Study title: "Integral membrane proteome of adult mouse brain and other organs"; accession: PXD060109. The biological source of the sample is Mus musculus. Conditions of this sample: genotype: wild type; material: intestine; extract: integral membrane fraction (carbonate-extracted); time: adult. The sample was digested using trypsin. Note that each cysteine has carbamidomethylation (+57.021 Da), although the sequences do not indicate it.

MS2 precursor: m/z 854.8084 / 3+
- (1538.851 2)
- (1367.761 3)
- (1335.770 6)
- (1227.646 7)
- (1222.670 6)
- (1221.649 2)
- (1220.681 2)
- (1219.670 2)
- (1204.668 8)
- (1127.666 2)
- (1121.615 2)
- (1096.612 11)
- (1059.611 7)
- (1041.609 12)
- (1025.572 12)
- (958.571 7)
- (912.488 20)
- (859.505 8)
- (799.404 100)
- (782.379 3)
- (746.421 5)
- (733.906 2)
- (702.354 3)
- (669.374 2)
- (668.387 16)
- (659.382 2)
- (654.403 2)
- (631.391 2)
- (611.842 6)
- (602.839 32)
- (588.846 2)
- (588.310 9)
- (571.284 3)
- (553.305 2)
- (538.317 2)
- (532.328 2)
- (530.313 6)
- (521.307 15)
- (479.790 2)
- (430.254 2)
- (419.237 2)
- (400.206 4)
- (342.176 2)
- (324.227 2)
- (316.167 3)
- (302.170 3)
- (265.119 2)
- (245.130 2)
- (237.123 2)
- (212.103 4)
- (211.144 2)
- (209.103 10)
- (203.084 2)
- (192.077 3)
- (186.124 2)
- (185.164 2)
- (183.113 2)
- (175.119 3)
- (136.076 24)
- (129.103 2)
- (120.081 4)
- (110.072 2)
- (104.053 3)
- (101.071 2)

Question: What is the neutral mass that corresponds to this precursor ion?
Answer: 2561.403 Da, found by subtracting 1.00728 from the m/z and multiplying the difference by 3.

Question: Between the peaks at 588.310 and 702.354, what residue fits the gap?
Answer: A gap of 114.044 fits asparagine (N), residue mass 114.043.

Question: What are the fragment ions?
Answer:
m/z 175.119: y1
m/z 588.310: y5
m/z 702.354: y6
m/z 799.404: y7
m/z 400.206: y7++
m/z 912.488: y8
m/z 1025.572: y9
m/z 1096.612: y10
m/z 1227.646: y11
m/z 209.103: b2
m/z 419.237: b4
m/z 532.328: b5
m/z 631.391: b6
m/z 746.421: b7
m/z 859.505: b8
m/z 430.254: b8++
m/z 958.571: b9
m/z 479.790: b9++
m/z 1059.611: b10
m/z 530.313: b10++
m/z 1222.670: b11
m/z 611.842: b11++
m/z 1335.770: b12
m/z 668.387: b12++
m/z 733.906: b13++
m/z 571.284: y5-NH3
m/z 782.379: y7-NH3
m/z 1041.609: b10-H2O
m/z 521.307: b10-H2O++
m/z 1204.668: b11-H2O
m/z 602.839: b11-H2O++
m/z 659.382: b12-H2O++
m/z 1121.615: b21-H2O++
m/z 203.084: MA internal
m/z 211.144: PL internal
m/z 212.103: PN internal
m/z 237.123: TY-CO internal
m/z 245.130: LM internal
m/z 265.119: TY internal
m/z 316.167: LMA internal
m/z 324.227: PLL internal
m/z 101.071: immonium Q
m/z 104.053: immonium M
m/z 110.072: immonium H
m/z 136.076: immonium Y

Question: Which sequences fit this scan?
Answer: AHPLLVDIVTYLMALIPNPSTQR (firm, 99%)

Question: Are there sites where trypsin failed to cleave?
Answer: No missed sites.

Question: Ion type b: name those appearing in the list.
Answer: b2, b4, b5, b6, b7, b8, b9, b10, b11, b12 and b13.

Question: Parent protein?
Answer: Apolipoprotein B-100 (Apob, E9Q414), residues 403 to 425.

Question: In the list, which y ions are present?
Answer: y1, y5, y6, y7, y8, y9, y10 and y11.